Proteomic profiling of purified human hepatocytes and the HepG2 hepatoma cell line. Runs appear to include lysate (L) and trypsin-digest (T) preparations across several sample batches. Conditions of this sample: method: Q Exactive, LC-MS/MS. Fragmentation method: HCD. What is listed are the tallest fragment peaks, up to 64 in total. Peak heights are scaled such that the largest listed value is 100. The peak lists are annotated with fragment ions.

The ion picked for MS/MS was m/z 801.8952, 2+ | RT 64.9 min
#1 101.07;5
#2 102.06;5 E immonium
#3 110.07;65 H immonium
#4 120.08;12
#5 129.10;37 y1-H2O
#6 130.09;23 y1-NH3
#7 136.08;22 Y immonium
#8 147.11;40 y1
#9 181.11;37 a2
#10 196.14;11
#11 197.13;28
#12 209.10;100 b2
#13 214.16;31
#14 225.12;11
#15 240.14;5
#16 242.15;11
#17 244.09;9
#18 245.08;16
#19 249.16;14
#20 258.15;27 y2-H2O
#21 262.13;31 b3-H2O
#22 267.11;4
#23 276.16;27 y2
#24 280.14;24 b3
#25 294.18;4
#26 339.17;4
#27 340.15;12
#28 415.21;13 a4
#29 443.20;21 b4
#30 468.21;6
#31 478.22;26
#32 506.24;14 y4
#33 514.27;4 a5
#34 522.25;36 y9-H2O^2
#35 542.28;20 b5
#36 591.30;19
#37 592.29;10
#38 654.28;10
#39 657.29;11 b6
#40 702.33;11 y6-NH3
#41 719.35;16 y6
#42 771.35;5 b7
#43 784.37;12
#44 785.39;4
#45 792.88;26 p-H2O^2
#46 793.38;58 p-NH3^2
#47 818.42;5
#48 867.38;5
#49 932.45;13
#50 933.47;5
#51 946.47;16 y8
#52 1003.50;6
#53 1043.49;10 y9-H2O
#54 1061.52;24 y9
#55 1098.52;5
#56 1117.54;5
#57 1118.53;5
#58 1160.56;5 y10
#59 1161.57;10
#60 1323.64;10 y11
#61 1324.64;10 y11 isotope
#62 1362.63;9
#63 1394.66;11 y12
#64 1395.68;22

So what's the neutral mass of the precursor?
Result 1601.776 Da; calc: (m/z − 1.00728) × 2.

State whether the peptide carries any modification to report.
Yes - deamidation on N6.

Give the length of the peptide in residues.
A total of 14 residues.

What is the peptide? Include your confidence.
HAAYVN[Deamidated]NLNVTEEK
Estimated probability: 98%

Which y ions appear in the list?
y1, y2, y4, y6, y8, y9, y10, y11 and y12.